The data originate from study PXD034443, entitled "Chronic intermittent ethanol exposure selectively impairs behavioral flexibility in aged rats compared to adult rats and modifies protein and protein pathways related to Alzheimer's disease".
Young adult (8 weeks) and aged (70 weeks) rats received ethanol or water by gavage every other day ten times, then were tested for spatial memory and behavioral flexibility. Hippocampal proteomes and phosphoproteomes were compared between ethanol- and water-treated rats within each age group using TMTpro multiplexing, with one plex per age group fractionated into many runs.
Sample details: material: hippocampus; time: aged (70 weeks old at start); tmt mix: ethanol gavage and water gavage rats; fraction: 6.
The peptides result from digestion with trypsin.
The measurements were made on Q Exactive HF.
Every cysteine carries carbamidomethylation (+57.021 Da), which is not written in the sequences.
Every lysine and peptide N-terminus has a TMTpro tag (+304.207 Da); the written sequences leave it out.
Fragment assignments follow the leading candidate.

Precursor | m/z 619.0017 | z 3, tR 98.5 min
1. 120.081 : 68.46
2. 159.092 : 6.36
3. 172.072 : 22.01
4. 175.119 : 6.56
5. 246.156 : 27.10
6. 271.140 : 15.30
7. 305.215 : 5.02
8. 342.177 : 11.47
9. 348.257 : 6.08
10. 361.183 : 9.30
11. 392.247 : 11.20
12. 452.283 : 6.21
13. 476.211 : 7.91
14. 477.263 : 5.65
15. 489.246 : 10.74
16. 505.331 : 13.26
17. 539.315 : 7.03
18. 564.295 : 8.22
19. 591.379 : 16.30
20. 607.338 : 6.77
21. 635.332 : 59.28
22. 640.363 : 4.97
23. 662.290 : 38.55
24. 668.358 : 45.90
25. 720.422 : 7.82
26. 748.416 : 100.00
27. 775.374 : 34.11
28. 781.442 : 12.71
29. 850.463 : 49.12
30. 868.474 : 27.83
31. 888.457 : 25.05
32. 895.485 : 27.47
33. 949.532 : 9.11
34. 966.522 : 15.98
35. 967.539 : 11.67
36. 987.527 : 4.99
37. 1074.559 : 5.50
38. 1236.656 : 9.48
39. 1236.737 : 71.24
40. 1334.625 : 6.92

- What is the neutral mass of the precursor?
  Taking the proton mass 1.00728 off the m/z and then multiplying by 3 gives 1853.983 Da.

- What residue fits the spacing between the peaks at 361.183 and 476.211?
  That is a gap of 115.028, so it matches aspartate (D) (residue mass 115.027).

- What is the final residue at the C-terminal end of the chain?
  Arginine, written R.

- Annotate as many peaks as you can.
  immonium F = 120.081, immonium W = 159.092, y1 = 175.119, y2 = 246.156, tag ion = 305.215, y3 = 361.183, b1 = 452.283, y4 = 476.211, b2 = 539.315, a3 = 640.363, y5 = 662.290, b3 = 668.358, y6 = 775.374, b4 = 781.442, b5-H2O = 850.463, b5 = 868.474, y7 = 888.457, b6-H2O = 949.532, b6 = 967.539, y8 = 987.527, y9 = 1074.559

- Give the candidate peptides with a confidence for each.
  * FSEISVLIWDDAR, 99%

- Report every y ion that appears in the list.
  y1, y2, y3, y4, y5, y6, y7, y8 and y9.

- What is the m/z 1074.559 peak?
  Ion y9 is the peak at m/z 1074.559: the last 9 residues (SVLIWDDAR), charge 1+.